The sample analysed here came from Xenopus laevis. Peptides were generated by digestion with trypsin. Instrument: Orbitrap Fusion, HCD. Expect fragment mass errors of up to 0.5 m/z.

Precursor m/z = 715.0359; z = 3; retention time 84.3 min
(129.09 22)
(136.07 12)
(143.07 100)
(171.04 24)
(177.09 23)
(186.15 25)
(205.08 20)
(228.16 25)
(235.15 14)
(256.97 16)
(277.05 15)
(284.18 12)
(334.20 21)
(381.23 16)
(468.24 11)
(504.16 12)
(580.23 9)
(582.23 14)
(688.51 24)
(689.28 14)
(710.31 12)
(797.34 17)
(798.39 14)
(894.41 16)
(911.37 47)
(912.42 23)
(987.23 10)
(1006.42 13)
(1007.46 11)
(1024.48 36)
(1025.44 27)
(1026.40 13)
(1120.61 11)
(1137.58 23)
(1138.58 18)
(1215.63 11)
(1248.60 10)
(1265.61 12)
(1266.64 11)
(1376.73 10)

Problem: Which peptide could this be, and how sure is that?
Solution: GIGFEFVQQIINSQNSPHK 0.99

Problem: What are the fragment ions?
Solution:
mz,ion
284.18,y2
381.23,y3
468.24,y4
582.23,y5
710.31,y6
797.34,y7
911.37,y8
1024.48,y9
1137.58,y10
1265.61,y11
987.23,y17++
171.04,b2
228.16,b3
504.16,b5
1006.42,b9
129.09,y1-H2O
894.41,y8-NH3
1248.60,y11-NH3
688.51,y12-H2O++
1215.63,b11-NH3
143.07,a2
912.42,y8 isotope
1025.44,y9 isotope
1138.58,y10 isotope
1266.64,y11 isotope

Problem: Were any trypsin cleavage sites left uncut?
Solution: Missed cleavages: none.

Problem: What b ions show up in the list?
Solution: b2, b3, b5 and b9.

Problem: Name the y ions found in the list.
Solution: y2, y3, y4, y5, y6, y7, y8, y9, y10, y11 and y17.

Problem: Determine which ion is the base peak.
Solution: The annotation at m/z 143.07 is a2, which stands for the first 2 residues (GI), charge 1+, minus CO.